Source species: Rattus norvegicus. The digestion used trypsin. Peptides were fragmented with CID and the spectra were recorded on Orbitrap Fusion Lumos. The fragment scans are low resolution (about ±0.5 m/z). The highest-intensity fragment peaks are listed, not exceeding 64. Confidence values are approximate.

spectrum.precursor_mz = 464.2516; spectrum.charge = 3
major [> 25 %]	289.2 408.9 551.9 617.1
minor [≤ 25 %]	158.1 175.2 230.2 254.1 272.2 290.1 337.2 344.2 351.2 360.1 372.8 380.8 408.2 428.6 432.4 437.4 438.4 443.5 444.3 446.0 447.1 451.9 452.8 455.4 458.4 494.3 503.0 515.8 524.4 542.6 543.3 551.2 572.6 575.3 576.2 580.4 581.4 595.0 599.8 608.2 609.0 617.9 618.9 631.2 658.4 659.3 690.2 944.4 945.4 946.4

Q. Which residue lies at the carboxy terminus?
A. Arginine (R).

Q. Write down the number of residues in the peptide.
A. 10 residues.

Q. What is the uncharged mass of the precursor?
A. 1389.733 Da, from (m/z − 1.00728) × 3.

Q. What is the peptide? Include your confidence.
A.
#1 [TMT6plex]-NK[TMT6plex]DGGGDGGR (prob. 0.99)

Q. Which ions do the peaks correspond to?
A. y1 (175.2), y3 (289.2), y7 (575.3), y9++ (524.4), b3++ (408.9), b4++ (437.4), b6++ (494.3), b7++ (551.9), b8++ (580.4), b9++ (609.0), y1-NH3 (158.1), parent-H2O+++ (458.4), y7 iso1 (576.2)

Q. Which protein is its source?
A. threonine--tRNA ligase (Tars1, A0A0G2K9V6), residues 34 to 43.

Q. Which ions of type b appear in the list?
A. b3, b4, b6, b7, b8 and b9.

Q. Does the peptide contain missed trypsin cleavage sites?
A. The enzyme failed to cut after K2, giving a count of 1.